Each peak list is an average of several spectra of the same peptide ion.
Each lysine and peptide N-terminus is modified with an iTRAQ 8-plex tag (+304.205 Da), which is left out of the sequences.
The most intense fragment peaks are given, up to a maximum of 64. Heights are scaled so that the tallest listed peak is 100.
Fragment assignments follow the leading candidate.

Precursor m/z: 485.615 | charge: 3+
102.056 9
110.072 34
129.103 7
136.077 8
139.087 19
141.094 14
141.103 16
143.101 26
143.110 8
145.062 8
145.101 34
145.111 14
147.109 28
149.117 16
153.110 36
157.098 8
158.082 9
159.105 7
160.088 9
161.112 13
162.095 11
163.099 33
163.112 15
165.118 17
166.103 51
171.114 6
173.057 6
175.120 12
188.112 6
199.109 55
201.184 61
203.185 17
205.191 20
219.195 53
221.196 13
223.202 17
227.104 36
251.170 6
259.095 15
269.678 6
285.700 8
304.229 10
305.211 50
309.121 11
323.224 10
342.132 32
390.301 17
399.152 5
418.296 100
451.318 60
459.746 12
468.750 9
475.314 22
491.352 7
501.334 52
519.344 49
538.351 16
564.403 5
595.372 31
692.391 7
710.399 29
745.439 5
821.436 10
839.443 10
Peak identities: 102.056 immonium E, 269.678 y2++, 305.211 cleaved tag, 342.132 internal PED, 390.301 a1, 399.152 internal PEDG, 418.296 b1, 451.318 y1, 459.746 y6-H2O++, 468.750 y6++, 491.352 a2, 501.334 b2-H2O, 519.344 b2, 538.351 y2, 595.372 y3, 692.391 y4-H2O, 710.399 y4, 745.439 b4, 821.436 y5-H2O, 839.443 y5
Assignment: ITPEDGSK
P(correct): 0.99
Other candidates: nothing close
PTMs: only the fixed ones | Chemical formula: C49[13C]14H107N15[15N]2O21 | Theoretical neutral mass: 1453.8238 Da | Intensity explained: 38% | Organism: Escherichia coli | Order not fixed by the main ion series: none

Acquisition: Sample organism: Escherichia coli. Which fragmentation method? HCD.